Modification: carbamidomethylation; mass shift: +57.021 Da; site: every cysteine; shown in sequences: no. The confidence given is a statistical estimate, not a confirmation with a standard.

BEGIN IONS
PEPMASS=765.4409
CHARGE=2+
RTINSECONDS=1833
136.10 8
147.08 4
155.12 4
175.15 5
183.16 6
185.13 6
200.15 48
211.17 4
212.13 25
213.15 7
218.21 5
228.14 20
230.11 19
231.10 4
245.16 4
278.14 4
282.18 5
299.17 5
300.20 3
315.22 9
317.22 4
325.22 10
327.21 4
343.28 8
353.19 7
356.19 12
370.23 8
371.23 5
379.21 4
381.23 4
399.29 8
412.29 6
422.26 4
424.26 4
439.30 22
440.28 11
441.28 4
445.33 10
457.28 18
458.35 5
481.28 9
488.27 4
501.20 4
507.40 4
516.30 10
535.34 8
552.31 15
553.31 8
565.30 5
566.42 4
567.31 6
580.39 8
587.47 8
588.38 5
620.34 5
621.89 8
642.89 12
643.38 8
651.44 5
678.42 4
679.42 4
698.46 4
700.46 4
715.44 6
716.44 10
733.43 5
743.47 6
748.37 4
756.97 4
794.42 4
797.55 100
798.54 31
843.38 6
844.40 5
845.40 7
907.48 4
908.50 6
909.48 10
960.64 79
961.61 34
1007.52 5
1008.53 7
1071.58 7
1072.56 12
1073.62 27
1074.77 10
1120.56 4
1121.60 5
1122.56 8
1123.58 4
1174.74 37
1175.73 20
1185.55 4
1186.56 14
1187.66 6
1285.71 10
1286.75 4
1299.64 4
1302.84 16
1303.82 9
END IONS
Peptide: NIQTLYPIAAQVAK
Confidence in the match: 99%
Also possible: none close
PTMs: none
Theoretical neutral mass: 1528.8613 Da
Precursor mass error: +3.9 ppm
Explained intensity: 60%
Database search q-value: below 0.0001
Protein: Tryptophan--tRNA ligase (Nmar_1490, A9A4T2)
Residues: 158-171
Species: Nitrosopumilus maritimus
Fragment assignments: imm. Y (136.10); y1 (147.08); a2 (200.15); b2-NH3 (211.17); y2 (218.21); b2 (228.14); y3 (317.22); b3 (356.19); y8++ (399.29); b4-H2O (439.30); y4 (445.33); b4 (457.28); b4 M+1 (458.35); y9++ (481.28); y5 (516.30); b5-H2O (552.31); y6 (587.47); y12-H2O++ (642.89); y7 (700.46); b6-H2O (715.44); b6-NH3 (716.44); b6 (733.43); y8 (797.55); y8 M+1 (798.54); y9 (960.64); y9 M+1 (961.61); y10 (1073.62); y10 M+1 (1074.77); y11 (1174.74); y11 M+1 (1175.73); y12-NH3 (1285.71); y12-NH3 M+1 (1286.75); y12 (1302.84); y12 M+1 (1303.82)

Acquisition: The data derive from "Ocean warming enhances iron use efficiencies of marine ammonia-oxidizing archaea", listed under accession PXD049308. The sample was prepared from Nitrosopumilus maritimus SCM1. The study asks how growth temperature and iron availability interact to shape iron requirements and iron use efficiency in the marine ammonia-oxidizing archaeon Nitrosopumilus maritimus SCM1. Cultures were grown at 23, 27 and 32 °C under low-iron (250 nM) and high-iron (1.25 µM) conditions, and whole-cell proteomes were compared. Sample conditions: strain: SCM1; material: whole cells; medium: trace metal clean medium with 1 mM ammonia. The protease here was trypsin. Mass spectrometer used: Orbitrap Fusion. Fragment m/z values are accurate only to about 0.5.